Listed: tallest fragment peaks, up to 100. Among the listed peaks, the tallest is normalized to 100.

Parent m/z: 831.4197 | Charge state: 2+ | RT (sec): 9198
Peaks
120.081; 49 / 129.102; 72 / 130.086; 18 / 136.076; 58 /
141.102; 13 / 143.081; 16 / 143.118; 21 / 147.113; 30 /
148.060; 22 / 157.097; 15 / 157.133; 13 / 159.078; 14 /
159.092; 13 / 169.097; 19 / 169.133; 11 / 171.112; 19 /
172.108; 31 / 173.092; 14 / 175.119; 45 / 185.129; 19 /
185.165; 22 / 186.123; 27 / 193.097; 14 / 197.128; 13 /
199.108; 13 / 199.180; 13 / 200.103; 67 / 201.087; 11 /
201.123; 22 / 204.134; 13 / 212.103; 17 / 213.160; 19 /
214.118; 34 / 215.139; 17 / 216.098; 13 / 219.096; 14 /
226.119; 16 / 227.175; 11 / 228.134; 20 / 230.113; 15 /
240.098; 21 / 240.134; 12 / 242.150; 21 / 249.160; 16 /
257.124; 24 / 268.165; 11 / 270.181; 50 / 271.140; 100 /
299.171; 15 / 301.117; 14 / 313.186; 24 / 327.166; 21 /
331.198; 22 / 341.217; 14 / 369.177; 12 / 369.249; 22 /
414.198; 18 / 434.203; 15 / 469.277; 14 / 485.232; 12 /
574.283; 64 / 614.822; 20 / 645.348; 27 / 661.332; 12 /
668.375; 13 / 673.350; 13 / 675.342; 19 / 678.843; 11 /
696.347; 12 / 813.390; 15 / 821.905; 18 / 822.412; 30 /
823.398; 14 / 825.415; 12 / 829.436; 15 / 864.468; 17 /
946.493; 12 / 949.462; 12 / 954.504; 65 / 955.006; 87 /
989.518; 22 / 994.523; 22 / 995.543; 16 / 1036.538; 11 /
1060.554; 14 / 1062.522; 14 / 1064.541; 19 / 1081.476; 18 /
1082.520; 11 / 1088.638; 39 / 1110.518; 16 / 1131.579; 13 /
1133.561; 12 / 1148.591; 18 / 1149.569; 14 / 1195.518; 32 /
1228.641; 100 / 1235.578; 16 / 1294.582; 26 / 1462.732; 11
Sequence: (cam)-AAAYPAAETELEQLK
Confidence in the match: 70%
Alternative assignments: anything else 30%
Precursor neutral mass: 1660.825 Da
Matched peaks:
  129.102 y1-18
  130.086 y1-17
  136.076 immonium Y
  147.113 y1
  172.108 a2
  200.103 b2
  240.134 int. PAA
  271.140 b3
  369.177 int. PAAE
  434.203 b4
  614.822 y11^2+
  696.347 y12^2+
  822.412 p-18^2+
  989.518 y8
  1060.554 y9
  1131.579 y10
  1228.641 y11
  1462.732 y13

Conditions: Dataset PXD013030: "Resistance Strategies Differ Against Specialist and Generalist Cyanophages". Sample details: organism: Synechococcus; treatment: cyanophage infection. Proteins were cut into peptides with trypsin. The instrument in this experiment was Q Exactive; ions were fragmented by HCD.